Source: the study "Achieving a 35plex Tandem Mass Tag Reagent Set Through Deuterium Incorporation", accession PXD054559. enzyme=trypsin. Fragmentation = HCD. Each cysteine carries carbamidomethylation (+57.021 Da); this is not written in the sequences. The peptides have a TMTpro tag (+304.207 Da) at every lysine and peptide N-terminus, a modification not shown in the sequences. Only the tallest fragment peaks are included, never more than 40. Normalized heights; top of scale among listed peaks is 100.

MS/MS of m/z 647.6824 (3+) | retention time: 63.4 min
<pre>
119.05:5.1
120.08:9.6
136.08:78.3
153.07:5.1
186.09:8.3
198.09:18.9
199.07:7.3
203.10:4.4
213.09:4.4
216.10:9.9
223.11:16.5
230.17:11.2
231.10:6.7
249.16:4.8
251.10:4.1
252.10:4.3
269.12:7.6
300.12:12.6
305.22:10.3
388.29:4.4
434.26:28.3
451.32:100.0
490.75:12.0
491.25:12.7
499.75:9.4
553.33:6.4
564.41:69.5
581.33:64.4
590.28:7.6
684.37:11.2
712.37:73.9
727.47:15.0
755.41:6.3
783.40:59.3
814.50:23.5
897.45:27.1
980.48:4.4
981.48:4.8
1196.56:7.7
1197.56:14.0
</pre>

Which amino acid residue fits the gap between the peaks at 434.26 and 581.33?
Observed 147.07, residue mass 147.07, matched to phenylalanine (F).

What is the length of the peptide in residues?
Peptide length = 11 residues.

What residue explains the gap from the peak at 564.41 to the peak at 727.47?
A gap of 163.06 fits tyrosine (Y), residue mass 163.06.

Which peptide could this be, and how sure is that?
EFMANTESYLK
Probability correct: 99%

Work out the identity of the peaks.
120.08	Imm-F
136.08	Imm-Y
186.09	internal-AN
198.09	internal-NT-H2O
203.10	internal-TE-CO
213.09	internal-TE-H2O
216.10	internal-NT
223.11	internal-SY-CO
231.10	internal-TE
251.10	internal-SY
305.22	tag ion
434.26	b1
451.32	y1
553.33	a2
564.41	y2
581.33	b2
684.37	a3
712.37	b3
727.47	y3
755.41	a4
783.40	b4
814.50	y4
897.45	b5
980.48	b6-H2O
981.48	b6-H2O iso1
1196.56	b8-H2O